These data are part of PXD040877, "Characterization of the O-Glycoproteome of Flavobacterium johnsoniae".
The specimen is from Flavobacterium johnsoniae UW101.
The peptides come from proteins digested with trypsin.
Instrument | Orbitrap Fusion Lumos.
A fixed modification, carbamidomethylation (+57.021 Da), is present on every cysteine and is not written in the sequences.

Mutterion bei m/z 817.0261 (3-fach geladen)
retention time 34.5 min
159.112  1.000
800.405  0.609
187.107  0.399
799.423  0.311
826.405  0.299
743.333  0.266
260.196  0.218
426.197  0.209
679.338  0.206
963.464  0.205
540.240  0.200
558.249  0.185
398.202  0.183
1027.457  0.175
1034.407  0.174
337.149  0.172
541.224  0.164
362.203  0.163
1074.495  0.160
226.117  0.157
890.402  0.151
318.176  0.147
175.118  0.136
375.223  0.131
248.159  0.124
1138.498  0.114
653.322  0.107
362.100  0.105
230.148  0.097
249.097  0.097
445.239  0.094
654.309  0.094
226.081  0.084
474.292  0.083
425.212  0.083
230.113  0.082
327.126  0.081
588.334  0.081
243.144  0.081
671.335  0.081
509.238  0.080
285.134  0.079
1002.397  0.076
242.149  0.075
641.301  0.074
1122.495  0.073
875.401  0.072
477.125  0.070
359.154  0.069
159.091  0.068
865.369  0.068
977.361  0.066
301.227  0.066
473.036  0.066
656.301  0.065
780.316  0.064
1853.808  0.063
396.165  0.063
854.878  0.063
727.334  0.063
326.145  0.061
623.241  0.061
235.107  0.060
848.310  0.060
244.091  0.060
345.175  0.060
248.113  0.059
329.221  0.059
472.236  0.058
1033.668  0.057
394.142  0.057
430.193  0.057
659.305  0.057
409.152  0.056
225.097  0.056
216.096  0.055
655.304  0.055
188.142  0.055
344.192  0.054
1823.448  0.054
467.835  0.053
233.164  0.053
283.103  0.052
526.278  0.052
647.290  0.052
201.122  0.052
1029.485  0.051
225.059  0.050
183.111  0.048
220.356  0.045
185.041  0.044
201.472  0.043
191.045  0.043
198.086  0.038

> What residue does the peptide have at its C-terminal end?
K = lysine.

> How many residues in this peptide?
Its length is 20 residues.

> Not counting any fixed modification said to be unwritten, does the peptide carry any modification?
Yes, this peptide carries oxidation on M17.

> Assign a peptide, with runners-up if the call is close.
SVENKDDMDFIQHFSFM[Oxidation]NTK (99%)

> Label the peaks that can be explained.
248.159	y2 +TK
362.203	y3 +N
509.238	y4 +M[Oxidation]
656.301	y5 +F
743.333	y6 +S
890.402	y7 +F
1027.457	y8 +H
187.107	b2 +SV
430.193	b4 +EN
1034.407	b9
230.148	y2-H2O
344.192	y3-H2O
345.175	y3-NH3
445.239	y4-CH4SO
679.338	y6-CH4SO
826.405	y7-CH4SO
963.464	y8-CH4SO
1138.498	y9-NH3
655.304	b6-H2O
159.112	a2
359.154	int KDD
362.100	int DDM
394.142	int MDF
409.152	int FM[Oxidation]N
477.125	int DDMD
526.278	int FIQH

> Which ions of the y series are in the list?
y2, y3, y4, y5, y6, y7 and y8.

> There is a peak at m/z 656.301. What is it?
The signal at m/z 656.301 corresponds to y5, namely the last 5 residues (FMNTK), charge 1+.

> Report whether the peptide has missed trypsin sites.
1 altogether: after K5.